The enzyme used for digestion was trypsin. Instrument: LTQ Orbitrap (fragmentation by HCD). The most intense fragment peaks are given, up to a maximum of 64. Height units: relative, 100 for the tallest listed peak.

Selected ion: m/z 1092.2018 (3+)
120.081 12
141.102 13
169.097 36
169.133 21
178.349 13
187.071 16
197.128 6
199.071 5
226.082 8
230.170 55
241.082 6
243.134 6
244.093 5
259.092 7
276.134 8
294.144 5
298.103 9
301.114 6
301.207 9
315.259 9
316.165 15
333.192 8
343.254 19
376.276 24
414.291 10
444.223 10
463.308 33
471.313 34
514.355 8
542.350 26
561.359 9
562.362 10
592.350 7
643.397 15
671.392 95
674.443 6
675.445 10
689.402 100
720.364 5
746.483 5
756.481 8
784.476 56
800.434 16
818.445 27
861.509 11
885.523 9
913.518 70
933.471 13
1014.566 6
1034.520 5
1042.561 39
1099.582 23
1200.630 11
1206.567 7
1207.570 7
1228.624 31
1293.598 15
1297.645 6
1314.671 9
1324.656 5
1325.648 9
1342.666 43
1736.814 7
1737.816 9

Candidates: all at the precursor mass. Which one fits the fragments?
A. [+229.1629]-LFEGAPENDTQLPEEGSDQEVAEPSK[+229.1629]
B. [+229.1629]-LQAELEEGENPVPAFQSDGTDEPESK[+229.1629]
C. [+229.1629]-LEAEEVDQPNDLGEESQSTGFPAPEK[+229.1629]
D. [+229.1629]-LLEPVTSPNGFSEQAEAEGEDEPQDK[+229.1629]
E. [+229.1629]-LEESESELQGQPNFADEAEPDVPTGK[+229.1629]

B

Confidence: confident, 99%
Annotated peaks: 689.402 (y4); 671.392 (b4); 913.518 (b6); 784.476 (b5); 230.170 (intact tag); 1342.666 (b10); 1042.561 (b7); 169.097 (internal PA); 471.313 (b2); 463.308 (y2); 1228.624 (b9); 818.445 (y5); 542.350 (b3); 376.276 (y1); 1099.582 (b8); 169.133 (internal PV-CO); 343.254 (b1); 800.434 (y5-H2O); 187.071 (internal EG); 316.165 (internal PAF); 1293.598 (y10); 643.397 (a4); 141.102 (internal PA-CO); 933.471 (y6); 120.081 (F immonium); 1200.630 (a9); 444.223 (internal PAFQ); 885.523 (a6); 1325.648 (b10-NH3); 1314.671 (a10); 1737.816 (y14 iso1); 315.259 (a1); 514.355 (a3); 756.481 (a5); 276.134 (internal FQ); 226.082 (internal EN-H2O); 1207.570 (y9 iso1); 1736.814 (y14); 259.092 (internal EE); 1206.567 (y9); 592.350 (y3); 197.128 (internal PV); 243.134 (internal EL); 301.114 (internal GEN); 241.082 (internal EE-H2O); 1014.566 (a7); 1324.656 (b10-H2O); 1034.520 (y7); 244.093 (internal EN)